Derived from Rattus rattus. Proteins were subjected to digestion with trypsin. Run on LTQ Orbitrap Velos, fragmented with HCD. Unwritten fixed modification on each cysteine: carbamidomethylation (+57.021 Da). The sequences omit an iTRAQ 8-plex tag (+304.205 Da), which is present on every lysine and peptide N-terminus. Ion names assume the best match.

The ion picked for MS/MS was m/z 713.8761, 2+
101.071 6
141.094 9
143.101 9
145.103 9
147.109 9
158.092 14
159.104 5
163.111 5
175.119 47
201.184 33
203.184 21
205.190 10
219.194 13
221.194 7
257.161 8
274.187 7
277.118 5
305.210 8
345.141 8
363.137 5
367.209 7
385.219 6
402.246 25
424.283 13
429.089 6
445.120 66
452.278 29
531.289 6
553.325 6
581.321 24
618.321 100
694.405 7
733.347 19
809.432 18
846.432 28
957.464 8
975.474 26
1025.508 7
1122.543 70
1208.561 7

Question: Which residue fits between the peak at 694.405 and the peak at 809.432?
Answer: Gap: 115.027 | Match: aspartate (D) | Residue mass: 115.027

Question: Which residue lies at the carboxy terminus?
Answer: That is arginine (R).

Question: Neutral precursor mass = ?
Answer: Mass (neutral) 1425.738 Da, computed as (m/z − 1.00728) × 2.

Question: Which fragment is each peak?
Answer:
Q immonium: 101.071
y1-NH3: 158.092
y1: 175.119
y2-NH3: 257.161
y2: 274.187
whole tag: 305.210
internal SEQ: 345.141
y3-NH3: 385.219
y3: 402.246
a1: 424.283
b1: 452.278
y4: 531.289
a2: 553.325
b2: 581.321
y5: 618.321
b3: 694.405
y6: 733.347
b4: 809.432
y7: 846.432
y8-H2O: 957.464
y8: 975.474
b6: 1025.508

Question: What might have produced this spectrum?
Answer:
* FELDSEQVR, almost certain, 99%

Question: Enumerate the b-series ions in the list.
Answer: b1, b2, b3, b4 and b6.